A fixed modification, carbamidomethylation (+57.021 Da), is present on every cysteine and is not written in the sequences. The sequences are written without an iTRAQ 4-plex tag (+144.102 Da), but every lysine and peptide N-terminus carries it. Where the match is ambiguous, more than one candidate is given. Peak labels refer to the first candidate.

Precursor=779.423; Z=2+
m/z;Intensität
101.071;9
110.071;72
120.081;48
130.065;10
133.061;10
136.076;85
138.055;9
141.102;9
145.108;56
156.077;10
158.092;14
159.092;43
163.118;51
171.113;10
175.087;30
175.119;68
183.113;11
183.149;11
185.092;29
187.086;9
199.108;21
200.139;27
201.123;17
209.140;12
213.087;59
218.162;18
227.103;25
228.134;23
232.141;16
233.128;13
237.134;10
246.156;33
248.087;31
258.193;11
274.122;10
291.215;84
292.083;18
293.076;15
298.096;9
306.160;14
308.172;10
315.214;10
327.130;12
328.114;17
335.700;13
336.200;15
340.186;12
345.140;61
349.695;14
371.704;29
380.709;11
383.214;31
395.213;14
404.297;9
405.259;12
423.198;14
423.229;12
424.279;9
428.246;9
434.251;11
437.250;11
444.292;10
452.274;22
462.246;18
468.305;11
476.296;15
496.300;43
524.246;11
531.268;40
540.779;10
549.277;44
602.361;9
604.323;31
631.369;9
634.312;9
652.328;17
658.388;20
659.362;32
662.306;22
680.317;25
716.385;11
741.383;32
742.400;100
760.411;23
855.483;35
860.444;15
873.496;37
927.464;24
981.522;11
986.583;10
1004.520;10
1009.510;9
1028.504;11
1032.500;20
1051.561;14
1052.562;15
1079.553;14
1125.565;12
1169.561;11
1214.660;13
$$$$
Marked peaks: 133.061 = y1 +N | 248.087 = y2 +D | 345.140 = y3 +P | 246.156 = b1 +T | 383.214 = b2 +H | 496.300 = b3 +L | 659.362 = b4 +Y | 760.411 = b5 +T | 873.496 = b6 +L | 437.250 = b6++ | 986.583 = b7 +I | 327.130 = y3-H2O | 328.114 = y3-NH3 | 742.400 = b5-H2O | 855.483 = b6-H2O | 428.246 = b6-H2O++ | 218.162 = a1 | 468.305 = a3 | 631.369 = a4 | 110.071 = immonium H | 136.076 = immonium Y | 145.108 = whole tag
Likeliest peptide: THLYTLILNPDN
Posterior probability: 99%
Chemical formula: C68[13C]3H112N17[15N]O21
Calculated monoisotopic mass: 1556.8320 Da
Intensity explained: 34%
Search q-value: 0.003
Termini: one end was not made by the enzyme

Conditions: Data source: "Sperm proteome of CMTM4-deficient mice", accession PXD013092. Derived from Mus musculus. The sample: material: sperm; itraq mix: Cmtm4 knockout and wild type. Protease for the digest: trypsin. Instrument: Q Exactive.